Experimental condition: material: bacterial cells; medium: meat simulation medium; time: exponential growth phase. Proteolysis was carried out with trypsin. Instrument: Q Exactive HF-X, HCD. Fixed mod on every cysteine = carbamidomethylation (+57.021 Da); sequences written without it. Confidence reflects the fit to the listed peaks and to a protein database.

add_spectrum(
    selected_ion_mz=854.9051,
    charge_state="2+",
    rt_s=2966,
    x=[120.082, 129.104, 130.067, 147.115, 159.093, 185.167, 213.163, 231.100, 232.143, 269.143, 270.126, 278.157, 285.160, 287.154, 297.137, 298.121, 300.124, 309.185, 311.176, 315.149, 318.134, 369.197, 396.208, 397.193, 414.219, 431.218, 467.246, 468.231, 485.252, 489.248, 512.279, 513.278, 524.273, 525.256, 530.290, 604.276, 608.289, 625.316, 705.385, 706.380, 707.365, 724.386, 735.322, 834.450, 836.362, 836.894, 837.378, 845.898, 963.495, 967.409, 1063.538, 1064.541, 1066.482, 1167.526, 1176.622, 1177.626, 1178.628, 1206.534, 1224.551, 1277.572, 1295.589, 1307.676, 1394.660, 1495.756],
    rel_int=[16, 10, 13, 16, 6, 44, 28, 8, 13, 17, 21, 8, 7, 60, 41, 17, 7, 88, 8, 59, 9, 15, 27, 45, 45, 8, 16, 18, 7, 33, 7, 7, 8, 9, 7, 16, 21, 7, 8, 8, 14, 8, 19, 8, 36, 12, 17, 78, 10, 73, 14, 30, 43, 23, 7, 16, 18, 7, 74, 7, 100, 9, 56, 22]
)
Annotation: 232.143 (y2+), 489.248 (y4+), 604.276 (y5+), 735.322 (y6+), 836.362 (y7+), 967.409 (y8+), 1066.482 (y9+), 1167.526 (y10+), 1224.551 (y11+), 1295.589 (y12+), 1394.660 (y13+), 315.149 (b2+), 414.219 (b3+), 485.252 (b4+), 1206.534 (y11-H2O+), 1277.572 (y12-H2O+), 297.137 (b2-H2O+), 298.121 (b2-NH3+), 396.208 (b3-H2O+), 397.193 (b3-NH3+), 467.246 (b4-H2O+), 468.231 (b4-NH3+), 524.273 (b5-H2O+), 525.256 (b5-NH3+), 625.316 (b6-H2O+), 724.386 (b7-H2O+), 287.154 (a2+), 845.898 (parent-H2O++), 159.093 (imm W)
Peptide call: QWVAGTVMTMDQEGR
Confidence in the match: 0.99
Alternatives: n/a
Mods: none | Theoretical neutral mass: 1707.7709 Da | Precursor mass error: +14.5 ppm | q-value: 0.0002 | From protein: Uncharacterized protein (RAK27_00015, A0AAW9JNI2) | Residues: 5-19 | Species: Carnobacterium maltaromaticum | Residues the ladder does not order: Q1-W2, Q12-E13, G14-R15